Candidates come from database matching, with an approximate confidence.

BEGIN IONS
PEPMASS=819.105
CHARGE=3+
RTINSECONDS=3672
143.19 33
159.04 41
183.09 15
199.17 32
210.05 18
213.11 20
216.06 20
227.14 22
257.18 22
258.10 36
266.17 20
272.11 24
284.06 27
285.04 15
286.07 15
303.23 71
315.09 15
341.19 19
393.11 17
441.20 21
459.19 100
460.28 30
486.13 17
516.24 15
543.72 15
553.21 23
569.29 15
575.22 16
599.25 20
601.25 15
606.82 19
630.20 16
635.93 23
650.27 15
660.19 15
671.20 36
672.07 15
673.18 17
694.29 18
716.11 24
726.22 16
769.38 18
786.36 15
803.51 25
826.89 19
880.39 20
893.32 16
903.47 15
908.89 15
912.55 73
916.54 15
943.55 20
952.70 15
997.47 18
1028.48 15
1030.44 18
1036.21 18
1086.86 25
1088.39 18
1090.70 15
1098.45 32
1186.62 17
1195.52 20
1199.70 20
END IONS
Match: LLNNK[Carbamidomethyl]YPDAVATWLKPDPSQK
Probability: 0.35
Could also be: [Carbamidomethyl]-LLNNKYPDAVATWLKPDPSQK 0.20
The peaks do not settle the modification site.
Neutral mass: 2454.293 Da
Interpreted peaks, assuming the first: y4 459.19; y6 671.20; y8 912.55; y9 1098.45; y10 1199.70; y11++ 635.93; y15++ 826.89; y16++ 908.89; b2 227.14; b3 341.19; b6 803.51; b9++ 543.72; b15++ 893.32; y2-H2O 257.18; y2-NH3 258.10; y4-H2O 441.20; b6-NH3 786.36; b8-H2O 997.47; a2 199.17; imm W 159.04; y4 isotope 460.28; y6 isotope 672.07

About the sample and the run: Peptides were generated by digestion with trypsin. Dissociation method: HCD. Low-resolution MS/MS; allow 0.5 m/z on fragment masses.